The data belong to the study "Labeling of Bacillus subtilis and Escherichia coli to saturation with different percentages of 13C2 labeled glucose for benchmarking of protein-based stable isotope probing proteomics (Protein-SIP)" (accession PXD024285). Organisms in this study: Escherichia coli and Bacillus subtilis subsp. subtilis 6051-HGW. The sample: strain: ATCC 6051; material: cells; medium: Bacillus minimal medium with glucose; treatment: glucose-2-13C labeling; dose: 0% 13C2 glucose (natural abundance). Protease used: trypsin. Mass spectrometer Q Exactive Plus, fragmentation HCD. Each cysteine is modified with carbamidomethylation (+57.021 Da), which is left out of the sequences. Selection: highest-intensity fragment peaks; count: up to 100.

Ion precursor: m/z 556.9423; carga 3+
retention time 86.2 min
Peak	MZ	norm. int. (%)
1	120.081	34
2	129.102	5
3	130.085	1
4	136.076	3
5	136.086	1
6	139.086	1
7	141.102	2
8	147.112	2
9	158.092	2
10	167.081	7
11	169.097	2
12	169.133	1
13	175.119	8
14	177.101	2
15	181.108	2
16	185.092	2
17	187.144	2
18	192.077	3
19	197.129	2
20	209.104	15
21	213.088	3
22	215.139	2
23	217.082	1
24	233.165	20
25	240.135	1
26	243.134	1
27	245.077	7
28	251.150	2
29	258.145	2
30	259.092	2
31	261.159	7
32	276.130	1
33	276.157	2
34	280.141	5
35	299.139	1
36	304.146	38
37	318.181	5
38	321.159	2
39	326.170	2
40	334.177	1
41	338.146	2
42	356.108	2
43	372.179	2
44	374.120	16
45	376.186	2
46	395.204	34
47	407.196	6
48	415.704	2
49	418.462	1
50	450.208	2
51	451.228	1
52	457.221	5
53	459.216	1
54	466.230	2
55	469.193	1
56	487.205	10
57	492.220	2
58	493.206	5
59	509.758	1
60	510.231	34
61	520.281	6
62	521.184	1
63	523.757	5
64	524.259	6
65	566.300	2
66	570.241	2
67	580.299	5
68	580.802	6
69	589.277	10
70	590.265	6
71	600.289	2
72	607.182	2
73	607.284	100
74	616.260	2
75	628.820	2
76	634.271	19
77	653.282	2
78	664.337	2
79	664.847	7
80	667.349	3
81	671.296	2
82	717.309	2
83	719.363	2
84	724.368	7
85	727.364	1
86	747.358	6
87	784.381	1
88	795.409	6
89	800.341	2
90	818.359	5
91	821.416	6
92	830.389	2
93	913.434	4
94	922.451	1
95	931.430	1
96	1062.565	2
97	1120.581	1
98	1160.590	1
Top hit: FIDEEITTLPN[Deamidated]GYR
Chance of being right: 99%
Mods: deamidation on N11 | Theoretical neutral mass: 1667.8043 Da | Mass error: +0.5 ppm | Cleavages seen: 9 of 13 | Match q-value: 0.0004 | From protein: Uncharacterized protein YwbC (ywbC, P39586) | Residues: 96-109 | Observed mass: 1667.805 Da
Annotated peaks: imm. F at 120.08, imm. Y at 136.08, y1-NH3 at 158.09, y1 at 175.12, internal PN[Deamidated]-CO at 185.09, internal IT-CO at 187.14, internal IT-H2O at 197.13, internal PN[Deamidated] at 213.09, internal IT at 215.14, internal DE-CO at 217.08, a2 at 233.17, internal EI at 243.13, internal DE at 245.08, internal EE at 259.09, b2 at 261.16, y5²⁺ at 304.15, y2-NH3 at 321.16, internal LPN[Deamidated] at 326.17, internal DEE-H2O at 356.11, internal EEI at 372.18, internal DEE at 374.12, b3 at 376.19, y3 at 395.20, internal IDEE at 487.21, y4-H2O at 492.22, y4-NH3 at 493.21, y4 at 510.23, y5 at 607.28, b5-H2O at 616.26, b5 at 634.27, a6 at 719.36, b6 at 747.36, y7 at 821.42, b7-H2O at 830.39